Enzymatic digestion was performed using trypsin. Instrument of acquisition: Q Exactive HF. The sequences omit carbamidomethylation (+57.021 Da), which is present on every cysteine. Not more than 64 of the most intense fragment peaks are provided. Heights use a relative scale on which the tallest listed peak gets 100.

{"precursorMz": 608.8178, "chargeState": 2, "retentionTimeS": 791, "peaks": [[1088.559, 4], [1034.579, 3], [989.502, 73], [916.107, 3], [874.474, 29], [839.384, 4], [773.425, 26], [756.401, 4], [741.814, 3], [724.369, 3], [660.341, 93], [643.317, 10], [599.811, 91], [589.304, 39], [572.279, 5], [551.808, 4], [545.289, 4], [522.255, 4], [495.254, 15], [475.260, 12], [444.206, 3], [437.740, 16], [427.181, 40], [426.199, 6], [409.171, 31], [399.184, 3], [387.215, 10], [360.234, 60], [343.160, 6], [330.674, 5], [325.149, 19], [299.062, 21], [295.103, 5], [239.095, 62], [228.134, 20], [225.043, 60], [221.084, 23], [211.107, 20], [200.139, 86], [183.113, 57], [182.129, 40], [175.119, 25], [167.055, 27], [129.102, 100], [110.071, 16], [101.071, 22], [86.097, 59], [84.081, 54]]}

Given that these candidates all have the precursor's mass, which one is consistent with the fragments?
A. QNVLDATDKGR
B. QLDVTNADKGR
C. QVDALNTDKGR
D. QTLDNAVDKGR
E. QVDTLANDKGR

Option E.

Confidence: 99%
Ions assigned: imm(K-NH3) at 84.081 | imm(L/I) at 86.097 | a1 at 101.071 | y1 at 175.119 | a2 at 200.139 | b2-NH3 at 211.107 | b2 at 228.134 | b3-H2O at 325.149 | y6++ at 330.674 | b3 at 343.160 | y3 at 360.234 | y7++ at 387.215 | b4-H2O at 426.199 | b4-NH3 at 427.181 | y8++ at 437.740 | b4 at 444.206 | y4 at 475.260 | y9++ at 495.254 | y5-NH3 at 572.279 | y5 at 589.304 | precursor-H2O++ at 599.811 | y6-NH3 at 643.317 | y6 at 660.341 | b7-H2O at 724.369 | y7-NH3 at 756.401 | y7 at 773.425 | b8-H2O at 839.384 | y8 at 874.474 | y9 at 989.502 | y10 at 1088.559